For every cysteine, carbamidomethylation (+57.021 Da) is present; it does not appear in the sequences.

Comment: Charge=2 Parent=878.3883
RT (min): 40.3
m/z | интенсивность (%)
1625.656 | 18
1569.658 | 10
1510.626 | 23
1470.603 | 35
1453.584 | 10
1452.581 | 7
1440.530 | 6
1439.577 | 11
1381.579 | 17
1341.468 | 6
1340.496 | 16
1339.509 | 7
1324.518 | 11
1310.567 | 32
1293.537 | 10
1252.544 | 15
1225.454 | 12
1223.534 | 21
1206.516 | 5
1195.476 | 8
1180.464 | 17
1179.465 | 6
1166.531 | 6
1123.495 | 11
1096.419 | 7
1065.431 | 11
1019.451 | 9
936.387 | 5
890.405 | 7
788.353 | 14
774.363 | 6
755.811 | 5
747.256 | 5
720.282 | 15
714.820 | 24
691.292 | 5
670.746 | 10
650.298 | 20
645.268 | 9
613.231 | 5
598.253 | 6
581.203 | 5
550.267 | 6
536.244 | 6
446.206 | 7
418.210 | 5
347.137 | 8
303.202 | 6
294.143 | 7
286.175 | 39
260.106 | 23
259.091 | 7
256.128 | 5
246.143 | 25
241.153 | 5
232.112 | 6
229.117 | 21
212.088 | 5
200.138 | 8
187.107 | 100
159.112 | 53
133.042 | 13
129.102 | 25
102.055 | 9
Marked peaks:
m/z 102.06: immonium E
m/z 133.04: immonium C(cam)
m/z 159.11: a2
m/z 187.11: b2
m/z 229.12: y2-17
m/z 232.11: internal-VC-28
m/z 246.14: y2
m/z 259.09: internal-EE
m/z 260.11: internal-VC
m/z 286.18: b3
m/z 347.14: internal-VCS
m/z 418.21: a4
m/z 446.21: b4
m/z 691.29: b12^2
m/z 755.81: b13^2
m/z 890.41: y7
m/z 1019.45: y8
m/z 1123.50: b10
m/z 1166.53: y9
m/z 1206.52: y10-17
m/z 1223.53: y10
m/z 1252.54: b11
m/z 1293.54: y11-17
m/z 1310.57: y11
m/z 1381.58: b12
m/z 1452.58: y12-18
m/z 1453.58: y12-17
m/z 1470.60: y12
m/z 1510.63: b13
m/z 1569.66: y13
Shortlist:
1. SVVCSGFEKEEEENL 99%
Calculated mass: 1754.7669 Da | Precursor mass error: -2.8 ppm | Share of listed intensity explained: 62% | Backbone bonds with an ion: 11 of 14 | Source protein: Cx9C motif-containing protein 4 (CMC4, P56277) | Position in protein: 47-61 | Species: Homo sapiens | Precursor neutral mass: 1754.762 Da | Residues whose order the peaks leave open: S1-V2, K9-E10, N14-L15

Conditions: Derived from Homo sapiens. Note that fragmentation was by HCD.